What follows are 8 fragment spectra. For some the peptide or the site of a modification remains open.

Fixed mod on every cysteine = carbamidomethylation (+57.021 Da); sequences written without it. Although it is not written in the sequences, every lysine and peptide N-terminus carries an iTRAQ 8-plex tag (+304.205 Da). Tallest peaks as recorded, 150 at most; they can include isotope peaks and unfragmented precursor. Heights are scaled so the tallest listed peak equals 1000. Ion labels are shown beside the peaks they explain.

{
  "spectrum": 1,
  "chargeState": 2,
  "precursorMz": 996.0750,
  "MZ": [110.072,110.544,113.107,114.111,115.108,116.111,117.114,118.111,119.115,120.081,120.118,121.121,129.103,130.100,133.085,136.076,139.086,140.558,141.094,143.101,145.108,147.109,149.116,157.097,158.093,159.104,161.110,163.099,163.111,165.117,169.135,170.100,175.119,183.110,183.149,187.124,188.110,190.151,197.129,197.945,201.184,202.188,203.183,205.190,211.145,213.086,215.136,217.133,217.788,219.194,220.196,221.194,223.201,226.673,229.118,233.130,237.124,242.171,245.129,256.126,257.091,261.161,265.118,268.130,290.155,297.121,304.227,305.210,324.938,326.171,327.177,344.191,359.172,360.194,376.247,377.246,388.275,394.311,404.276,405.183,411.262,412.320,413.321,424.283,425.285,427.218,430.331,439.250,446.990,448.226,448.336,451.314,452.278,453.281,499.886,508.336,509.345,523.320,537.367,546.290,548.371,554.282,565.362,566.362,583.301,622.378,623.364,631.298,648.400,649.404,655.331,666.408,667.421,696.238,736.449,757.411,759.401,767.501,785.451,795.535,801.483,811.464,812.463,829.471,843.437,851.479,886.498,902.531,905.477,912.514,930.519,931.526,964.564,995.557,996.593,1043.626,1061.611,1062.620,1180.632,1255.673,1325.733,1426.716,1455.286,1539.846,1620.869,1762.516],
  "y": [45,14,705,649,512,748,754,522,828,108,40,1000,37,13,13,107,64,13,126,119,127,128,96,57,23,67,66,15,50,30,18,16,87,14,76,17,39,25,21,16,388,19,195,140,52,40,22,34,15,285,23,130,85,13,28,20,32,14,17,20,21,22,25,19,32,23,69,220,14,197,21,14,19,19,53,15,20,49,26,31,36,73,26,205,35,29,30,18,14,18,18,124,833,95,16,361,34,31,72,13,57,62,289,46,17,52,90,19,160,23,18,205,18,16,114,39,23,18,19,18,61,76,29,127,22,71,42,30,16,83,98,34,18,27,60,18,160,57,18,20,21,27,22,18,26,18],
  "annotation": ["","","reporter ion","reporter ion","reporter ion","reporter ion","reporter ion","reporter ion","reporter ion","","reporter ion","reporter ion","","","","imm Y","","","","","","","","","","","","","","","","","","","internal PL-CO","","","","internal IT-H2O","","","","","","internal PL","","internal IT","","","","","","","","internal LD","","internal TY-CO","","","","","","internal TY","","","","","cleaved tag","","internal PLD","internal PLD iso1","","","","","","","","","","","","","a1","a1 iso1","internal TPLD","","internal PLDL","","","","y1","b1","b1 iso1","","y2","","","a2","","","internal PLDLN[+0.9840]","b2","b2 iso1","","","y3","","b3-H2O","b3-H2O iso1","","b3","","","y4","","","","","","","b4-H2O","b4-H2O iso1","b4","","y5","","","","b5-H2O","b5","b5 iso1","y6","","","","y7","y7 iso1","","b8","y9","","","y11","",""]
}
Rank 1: FITYTPLDLN[+0.9840]GK
Confidence: high, 99%
Formula: C79[13C]14H147N19[15N]2O26
Precursor error: +5.9 ppm
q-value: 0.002
Observed mass: 1990.135 Da
Residues the ladder does not order: none

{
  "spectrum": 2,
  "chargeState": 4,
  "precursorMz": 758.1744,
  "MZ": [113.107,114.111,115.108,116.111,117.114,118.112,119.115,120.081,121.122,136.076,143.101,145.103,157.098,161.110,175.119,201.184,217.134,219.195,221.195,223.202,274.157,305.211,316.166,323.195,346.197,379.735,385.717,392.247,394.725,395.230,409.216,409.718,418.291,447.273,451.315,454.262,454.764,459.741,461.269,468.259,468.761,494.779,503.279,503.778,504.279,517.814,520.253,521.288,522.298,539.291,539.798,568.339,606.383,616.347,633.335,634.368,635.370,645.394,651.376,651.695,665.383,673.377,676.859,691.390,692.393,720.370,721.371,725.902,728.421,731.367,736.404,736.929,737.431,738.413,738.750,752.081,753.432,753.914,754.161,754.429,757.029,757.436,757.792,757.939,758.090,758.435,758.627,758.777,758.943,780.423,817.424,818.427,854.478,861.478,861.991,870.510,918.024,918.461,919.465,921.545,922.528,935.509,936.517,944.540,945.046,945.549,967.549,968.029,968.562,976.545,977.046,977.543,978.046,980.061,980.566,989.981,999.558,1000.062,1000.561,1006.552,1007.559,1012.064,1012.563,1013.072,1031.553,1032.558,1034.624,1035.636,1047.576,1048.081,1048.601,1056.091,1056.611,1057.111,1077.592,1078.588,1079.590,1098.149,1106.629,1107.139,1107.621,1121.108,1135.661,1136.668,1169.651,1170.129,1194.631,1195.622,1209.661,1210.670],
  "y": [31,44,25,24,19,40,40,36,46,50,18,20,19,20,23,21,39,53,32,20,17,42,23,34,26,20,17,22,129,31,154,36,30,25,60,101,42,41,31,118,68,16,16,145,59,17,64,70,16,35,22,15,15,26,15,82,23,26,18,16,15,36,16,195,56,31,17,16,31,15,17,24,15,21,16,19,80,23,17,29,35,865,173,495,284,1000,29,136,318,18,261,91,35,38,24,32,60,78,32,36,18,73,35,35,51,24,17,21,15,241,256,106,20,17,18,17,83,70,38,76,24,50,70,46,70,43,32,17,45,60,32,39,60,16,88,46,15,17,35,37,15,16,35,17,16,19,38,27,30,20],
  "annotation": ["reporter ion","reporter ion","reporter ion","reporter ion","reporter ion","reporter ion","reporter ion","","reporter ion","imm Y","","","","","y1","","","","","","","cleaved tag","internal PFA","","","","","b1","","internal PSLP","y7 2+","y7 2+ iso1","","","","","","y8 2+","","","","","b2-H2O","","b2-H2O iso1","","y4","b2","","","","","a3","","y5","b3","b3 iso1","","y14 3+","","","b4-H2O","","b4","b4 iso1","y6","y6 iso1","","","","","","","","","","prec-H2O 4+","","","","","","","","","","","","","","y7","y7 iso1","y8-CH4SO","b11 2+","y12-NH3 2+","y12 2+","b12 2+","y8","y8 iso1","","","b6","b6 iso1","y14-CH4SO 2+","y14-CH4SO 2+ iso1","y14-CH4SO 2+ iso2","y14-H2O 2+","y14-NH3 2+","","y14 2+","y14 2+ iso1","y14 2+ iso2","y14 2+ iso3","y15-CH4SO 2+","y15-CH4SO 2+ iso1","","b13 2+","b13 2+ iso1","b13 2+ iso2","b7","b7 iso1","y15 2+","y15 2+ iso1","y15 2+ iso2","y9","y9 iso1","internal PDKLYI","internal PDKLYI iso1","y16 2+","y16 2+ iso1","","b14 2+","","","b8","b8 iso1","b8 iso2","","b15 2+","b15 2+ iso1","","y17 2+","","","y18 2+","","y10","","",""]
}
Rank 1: SEIGPFAAPDKLYITPSLPM[+15.9949]TR with an M+1 precursor
Confidence: high, 99%
Formula: C124[13C]14H222N32[15N]2O39S
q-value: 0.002
Observed mass: 3028.668 Da (M+1 peak)
Residues the ladder does not order: P9-D10, P19-T21

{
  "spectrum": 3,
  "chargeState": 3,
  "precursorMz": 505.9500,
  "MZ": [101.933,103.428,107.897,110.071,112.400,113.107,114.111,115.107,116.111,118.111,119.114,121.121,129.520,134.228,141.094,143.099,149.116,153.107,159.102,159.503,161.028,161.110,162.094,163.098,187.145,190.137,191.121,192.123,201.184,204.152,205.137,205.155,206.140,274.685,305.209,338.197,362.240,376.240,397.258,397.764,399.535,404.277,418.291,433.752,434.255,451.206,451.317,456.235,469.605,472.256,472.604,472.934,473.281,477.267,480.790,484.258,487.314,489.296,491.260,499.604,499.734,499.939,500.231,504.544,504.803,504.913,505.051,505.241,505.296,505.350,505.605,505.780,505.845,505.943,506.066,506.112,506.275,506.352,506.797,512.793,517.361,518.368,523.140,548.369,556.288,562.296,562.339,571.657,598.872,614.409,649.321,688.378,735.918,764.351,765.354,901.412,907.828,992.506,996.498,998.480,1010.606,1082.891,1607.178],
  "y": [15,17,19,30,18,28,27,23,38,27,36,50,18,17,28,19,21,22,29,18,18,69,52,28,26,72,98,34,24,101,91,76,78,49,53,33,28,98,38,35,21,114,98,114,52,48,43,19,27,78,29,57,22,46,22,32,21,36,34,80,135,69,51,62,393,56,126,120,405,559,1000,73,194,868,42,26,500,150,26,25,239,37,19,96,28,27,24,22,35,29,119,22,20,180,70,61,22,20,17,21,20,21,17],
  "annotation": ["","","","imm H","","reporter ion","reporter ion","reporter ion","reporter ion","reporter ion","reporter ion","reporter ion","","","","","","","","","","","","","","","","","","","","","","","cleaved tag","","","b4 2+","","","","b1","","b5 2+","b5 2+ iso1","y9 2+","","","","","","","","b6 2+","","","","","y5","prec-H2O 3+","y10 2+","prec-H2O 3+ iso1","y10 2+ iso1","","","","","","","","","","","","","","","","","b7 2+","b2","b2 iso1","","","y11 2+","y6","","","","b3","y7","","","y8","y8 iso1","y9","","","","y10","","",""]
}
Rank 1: VLPHDSATASGR with an M+1 precursor
Confidence: high, 99%
Formula: C57[13C]7H107N20[15N]O21
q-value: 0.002
Observed mass: 1514.828 Da (M+1 peak)
Residues the ladder does not order: T8-R12

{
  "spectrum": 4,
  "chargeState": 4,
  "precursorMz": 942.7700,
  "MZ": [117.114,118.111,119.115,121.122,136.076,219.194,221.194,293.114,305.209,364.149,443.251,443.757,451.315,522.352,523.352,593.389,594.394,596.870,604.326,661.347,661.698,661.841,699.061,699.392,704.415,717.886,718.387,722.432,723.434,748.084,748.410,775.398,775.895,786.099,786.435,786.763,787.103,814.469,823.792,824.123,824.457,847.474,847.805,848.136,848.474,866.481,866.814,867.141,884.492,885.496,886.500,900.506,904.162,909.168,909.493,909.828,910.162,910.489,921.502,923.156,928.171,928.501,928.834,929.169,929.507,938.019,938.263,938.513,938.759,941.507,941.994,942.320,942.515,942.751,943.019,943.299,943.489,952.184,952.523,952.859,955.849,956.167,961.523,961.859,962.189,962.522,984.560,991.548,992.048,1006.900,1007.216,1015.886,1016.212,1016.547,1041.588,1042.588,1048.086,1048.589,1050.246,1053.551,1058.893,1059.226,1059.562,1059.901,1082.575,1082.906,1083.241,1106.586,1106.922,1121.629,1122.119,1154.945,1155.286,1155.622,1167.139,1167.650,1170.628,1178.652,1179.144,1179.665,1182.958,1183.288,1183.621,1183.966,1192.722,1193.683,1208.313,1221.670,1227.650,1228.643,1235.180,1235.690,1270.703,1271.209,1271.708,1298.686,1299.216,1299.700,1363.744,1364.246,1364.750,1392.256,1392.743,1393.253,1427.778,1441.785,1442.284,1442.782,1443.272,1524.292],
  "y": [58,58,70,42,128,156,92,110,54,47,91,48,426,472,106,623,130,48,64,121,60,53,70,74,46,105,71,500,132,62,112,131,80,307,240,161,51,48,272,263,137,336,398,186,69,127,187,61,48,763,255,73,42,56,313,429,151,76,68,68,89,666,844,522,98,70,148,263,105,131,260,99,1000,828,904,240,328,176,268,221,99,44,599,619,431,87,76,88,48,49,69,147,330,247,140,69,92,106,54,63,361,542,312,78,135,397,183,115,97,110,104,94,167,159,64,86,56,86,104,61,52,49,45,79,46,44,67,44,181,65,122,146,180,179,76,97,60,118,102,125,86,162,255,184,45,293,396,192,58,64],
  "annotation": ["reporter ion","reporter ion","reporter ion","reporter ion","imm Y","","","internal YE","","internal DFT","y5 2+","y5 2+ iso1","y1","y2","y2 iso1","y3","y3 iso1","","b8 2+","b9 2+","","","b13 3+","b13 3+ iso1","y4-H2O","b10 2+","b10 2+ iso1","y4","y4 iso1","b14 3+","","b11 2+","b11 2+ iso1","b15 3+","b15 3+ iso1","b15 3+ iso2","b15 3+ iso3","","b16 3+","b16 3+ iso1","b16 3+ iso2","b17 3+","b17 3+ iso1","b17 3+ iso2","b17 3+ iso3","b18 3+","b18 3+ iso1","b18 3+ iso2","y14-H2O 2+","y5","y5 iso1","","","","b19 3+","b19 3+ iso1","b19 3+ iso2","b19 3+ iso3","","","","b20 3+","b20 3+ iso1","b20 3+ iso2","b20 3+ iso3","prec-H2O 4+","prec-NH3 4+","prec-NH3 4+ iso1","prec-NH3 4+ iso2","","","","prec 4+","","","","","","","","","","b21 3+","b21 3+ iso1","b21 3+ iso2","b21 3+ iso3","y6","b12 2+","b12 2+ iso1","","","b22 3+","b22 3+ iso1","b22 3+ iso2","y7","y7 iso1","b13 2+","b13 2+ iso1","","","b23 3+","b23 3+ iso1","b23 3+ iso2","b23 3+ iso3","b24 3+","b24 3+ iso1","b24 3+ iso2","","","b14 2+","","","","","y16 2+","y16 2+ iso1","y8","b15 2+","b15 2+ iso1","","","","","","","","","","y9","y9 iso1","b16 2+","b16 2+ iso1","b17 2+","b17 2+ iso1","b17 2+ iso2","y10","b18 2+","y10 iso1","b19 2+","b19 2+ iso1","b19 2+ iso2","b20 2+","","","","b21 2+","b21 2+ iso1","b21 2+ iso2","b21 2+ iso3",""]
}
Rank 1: NRDFTPTANIDKLFNIAGEGVYEAAK with an M+1 precursor
Confidence: high, 99%
Formula: C148[13C]21H268N43[15N]3O50
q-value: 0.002
Observed mass: 3767.051 Da (M+1 peak)
Residues the ladder does not order: N1-A8

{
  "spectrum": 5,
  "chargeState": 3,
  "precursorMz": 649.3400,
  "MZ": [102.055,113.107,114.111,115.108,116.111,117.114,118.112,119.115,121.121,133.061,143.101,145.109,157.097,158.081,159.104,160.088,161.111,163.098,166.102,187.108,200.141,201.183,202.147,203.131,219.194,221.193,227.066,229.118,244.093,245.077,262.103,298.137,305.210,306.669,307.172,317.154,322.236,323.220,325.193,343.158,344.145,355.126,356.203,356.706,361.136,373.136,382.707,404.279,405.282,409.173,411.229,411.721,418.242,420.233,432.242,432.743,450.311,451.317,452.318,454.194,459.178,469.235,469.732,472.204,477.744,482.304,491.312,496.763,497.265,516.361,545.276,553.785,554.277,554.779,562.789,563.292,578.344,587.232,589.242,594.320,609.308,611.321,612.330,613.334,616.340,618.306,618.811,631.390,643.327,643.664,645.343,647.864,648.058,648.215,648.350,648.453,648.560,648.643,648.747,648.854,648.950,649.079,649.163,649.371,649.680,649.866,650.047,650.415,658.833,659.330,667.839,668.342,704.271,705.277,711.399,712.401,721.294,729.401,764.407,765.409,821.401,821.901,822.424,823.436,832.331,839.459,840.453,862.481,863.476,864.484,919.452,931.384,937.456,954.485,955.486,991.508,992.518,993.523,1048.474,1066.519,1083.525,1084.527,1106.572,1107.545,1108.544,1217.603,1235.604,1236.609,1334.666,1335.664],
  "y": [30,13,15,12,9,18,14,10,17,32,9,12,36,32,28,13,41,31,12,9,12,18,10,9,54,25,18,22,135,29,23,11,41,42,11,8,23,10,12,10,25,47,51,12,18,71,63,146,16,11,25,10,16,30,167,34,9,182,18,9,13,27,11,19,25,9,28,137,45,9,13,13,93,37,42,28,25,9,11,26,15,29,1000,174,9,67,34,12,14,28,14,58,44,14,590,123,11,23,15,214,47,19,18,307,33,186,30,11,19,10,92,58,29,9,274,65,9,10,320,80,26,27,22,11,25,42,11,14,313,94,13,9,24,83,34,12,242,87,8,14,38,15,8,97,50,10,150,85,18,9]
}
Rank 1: unassigned
Observed mass: 1944.998 Da

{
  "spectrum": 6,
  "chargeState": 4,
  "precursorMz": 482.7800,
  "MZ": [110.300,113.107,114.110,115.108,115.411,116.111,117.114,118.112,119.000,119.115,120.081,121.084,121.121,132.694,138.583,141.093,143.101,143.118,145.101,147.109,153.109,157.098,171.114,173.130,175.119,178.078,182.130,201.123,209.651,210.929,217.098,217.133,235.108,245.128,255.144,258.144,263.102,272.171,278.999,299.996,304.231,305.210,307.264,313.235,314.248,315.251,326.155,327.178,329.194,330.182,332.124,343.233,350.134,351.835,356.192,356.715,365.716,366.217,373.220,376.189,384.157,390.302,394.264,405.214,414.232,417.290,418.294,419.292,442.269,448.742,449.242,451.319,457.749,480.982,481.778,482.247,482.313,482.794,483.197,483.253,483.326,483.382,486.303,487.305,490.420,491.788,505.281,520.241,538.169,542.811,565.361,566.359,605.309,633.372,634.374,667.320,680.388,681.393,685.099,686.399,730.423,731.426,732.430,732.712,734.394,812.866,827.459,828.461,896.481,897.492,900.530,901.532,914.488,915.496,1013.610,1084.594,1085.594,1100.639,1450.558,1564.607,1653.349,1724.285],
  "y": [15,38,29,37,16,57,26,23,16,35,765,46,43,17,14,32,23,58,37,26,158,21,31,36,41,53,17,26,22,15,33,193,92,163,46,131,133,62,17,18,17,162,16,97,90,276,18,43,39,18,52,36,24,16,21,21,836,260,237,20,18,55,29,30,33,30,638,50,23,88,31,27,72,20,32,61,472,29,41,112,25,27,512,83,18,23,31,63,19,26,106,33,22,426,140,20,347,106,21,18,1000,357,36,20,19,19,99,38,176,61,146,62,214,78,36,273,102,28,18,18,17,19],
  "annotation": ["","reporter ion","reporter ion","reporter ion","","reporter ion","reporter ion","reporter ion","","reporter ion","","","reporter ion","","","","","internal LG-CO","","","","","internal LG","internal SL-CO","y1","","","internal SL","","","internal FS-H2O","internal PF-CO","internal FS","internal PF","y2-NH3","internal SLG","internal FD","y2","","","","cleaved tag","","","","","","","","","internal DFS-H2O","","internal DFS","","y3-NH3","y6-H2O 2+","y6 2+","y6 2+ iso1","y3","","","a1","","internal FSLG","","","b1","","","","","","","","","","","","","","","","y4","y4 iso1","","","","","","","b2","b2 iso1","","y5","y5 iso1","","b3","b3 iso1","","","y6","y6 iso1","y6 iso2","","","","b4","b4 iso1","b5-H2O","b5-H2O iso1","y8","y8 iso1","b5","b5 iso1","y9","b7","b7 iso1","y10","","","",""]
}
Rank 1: IFDFSLGIPFITPR with an M+1 precursor
Confidence: high, 99%
Formula: C87[13C]7H143N20[15N]O22
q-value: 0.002
Observed mass: 1927.091 Da (M+1 peak)
Residues the ladder does not order: none

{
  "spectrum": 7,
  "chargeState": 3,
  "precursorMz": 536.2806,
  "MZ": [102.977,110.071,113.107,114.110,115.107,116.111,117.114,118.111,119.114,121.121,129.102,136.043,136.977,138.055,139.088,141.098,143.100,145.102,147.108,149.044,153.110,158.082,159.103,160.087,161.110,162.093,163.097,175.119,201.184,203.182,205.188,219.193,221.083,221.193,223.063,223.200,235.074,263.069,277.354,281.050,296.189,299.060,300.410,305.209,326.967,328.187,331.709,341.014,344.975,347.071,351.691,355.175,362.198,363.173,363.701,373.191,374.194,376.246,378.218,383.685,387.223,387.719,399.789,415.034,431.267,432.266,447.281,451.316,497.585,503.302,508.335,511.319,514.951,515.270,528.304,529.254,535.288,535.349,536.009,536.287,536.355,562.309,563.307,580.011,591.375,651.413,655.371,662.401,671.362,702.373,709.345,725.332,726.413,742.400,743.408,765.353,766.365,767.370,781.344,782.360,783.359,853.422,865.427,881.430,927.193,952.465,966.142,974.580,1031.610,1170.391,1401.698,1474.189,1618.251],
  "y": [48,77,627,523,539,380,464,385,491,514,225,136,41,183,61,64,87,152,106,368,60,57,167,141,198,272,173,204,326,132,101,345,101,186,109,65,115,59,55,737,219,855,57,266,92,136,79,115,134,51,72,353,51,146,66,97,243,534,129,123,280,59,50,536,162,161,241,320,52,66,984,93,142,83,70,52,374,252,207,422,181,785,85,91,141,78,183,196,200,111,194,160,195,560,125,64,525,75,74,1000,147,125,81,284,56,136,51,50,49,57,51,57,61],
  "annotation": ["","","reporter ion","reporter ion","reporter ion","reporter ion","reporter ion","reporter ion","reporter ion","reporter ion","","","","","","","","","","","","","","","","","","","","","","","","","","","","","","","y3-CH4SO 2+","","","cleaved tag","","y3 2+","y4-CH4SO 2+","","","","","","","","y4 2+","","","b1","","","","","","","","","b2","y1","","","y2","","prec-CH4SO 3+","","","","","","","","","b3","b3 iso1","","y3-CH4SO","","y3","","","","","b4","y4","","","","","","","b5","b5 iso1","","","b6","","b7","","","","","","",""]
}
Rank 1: AADM[+31.9898]GVAM[+15.9949]GK
Confidence: fairly high, 90%
Formula: C52[13C]14H115N17[15N]2O22S2
Precursor error: -7.2 ppm
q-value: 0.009
Observed mass: 1605.820 Da
Residues the ladder does not order: none

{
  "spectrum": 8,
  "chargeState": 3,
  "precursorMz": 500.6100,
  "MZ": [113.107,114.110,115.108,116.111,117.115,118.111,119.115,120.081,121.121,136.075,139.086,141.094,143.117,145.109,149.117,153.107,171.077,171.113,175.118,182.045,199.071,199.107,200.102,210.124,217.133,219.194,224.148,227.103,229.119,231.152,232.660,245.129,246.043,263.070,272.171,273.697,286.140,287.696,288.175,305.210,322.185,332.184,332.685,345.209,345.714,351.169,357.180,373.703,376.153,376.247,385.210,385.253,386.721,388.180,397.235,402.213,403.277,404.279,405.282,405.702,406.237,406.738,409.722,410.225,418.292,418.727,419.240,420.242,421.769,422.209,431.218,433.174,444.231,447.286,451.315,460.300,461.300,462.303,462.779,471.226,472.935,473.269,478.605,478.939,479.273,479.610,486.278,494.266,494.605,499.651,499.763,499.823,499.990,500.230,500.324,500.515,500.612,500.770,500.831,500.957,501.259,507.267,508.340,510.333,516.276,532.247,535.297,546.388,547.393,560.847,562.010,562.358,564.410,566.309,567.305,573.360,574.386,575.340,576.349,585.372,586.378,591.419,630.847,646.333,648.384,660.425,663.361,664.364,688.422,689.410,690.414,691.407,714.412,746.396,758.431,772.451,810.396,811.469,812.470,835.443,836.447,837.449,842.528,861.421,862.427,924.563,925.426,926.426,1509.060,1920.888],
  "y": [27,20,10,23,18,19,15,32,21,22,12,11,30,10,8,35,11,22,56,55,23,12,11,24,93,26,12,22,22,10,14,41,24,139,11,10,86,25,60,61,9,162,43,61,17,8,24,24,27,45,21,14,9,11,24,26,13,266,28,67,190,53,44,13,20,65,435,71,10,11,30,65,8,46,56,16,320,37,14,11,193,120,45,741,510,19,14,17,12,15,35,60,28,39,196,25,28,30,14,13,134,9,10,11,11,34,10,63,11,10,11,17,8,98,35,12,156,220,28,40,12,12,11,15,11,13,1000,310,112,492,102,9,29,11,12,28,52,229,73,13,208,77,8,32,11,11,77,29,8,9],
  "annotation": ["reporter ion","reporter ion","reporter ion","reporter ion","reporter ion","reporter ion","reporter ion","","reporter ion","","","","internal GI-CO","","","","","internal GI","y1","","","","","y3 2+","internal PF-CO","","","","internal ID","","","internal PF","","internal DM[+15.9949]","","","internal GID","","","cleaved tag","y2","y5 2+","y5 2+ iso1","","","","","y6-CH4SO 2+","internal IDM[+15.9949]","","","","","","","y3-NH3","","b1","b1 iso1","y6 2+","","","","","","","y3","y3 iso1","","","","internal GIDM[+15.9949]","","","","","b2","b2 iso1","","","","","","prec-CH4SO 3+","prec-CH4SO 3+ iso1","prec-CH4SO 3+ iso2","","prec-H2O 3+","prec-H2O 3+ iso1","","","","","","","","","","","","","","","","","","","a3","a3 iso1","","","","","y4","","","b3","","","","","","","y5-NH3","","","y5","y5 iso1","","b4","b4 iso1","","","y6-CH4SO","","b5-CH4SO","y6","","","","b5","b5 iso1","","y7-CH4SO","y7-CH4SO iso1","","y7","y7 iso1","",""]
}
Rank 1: VGIDM[+15.9949]PFPFR with an M+1 precursor
Confidence: high, 99%
Formula: C63[13C]7H107N16[15N]O17S
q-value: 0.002
Observed mass: 1498.808 Da (M+1 peak)
Residues the ladder does not order: none

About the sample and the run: This sample is of Phaeodactylum tricornutum origin. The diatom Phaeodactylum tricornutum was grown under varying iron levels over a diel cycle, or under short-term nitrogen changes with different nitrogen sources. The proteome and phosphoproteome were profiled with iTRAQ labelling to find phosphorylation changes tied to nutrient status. The peptides result from digestion with trypsin. The instrument in this experiment was LTQ Orbitrap Velos.